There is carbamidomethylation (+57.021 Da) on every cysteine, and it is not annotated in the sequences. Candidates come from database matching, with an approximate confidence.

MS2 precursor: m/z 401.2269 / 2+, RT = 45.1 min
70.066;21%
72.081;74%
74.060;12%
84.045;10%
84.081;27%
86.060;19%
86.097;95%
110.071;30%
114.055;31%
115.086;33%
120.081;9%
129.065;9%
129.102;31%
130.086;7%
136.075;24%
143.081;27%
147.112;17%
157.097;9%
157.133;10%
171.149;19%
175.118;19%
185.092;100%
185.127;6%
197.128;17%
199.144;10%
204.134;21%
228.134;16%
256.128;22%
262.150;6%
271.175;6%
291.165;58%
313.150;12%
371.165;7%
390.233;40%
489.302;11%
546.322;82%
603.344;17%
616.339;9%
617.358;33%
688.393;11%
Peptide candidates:
* (ac)-AAAGVVSGK, probability 0.99
PTMs: acetylation on the N-terminus
Chemical formula: C34H60N10O12
Error: +0.0 ppm
Intensity explained: 71%
Cleavages seen: 8 of 8
From protein: TBC1 domain family member 15 (Tbc1d15, Q9CXF4)
Protein's organism: Mus musculus
Residues whose order the peaks leave open: none
Annotated peaks: {"147.112": "y1", "204.134": "y2", "291.165": "y3", "390.233": "y4", "489.302": "y5", "546.322": "y6", "617.358": "y7", "688.393": "y8", "114.055": "b1", "185.092": "b2", "256.128": "b3", "313.150": "b4", "129.102": "y1-H2O", "130.086": "y1-NH3", "86.060": "a1", "157.097": "a2", "228.134": "a3", "115.086": "int AA-CO", "129.065": "int AG", "143.081": "int AA", "171.149": "int VV-CO", "199.144": "int VV", "72.081": "immonium V", "84.081": "immonium K-NH3"}

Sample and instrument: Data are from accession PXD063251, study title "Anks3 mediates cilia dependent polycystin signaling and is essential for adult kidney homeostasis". Species: Mus musculus. Sample conditions: strain: Pkd1 flox/flox; Pax8rtTA; TetOCre; material: primary kidney cell culture; extract: anti-Anks3 immunoprecipitate, 75 kDa gel band. Proteins were digested with trypsin. The instrument in this experiment was Q Exactive Plus.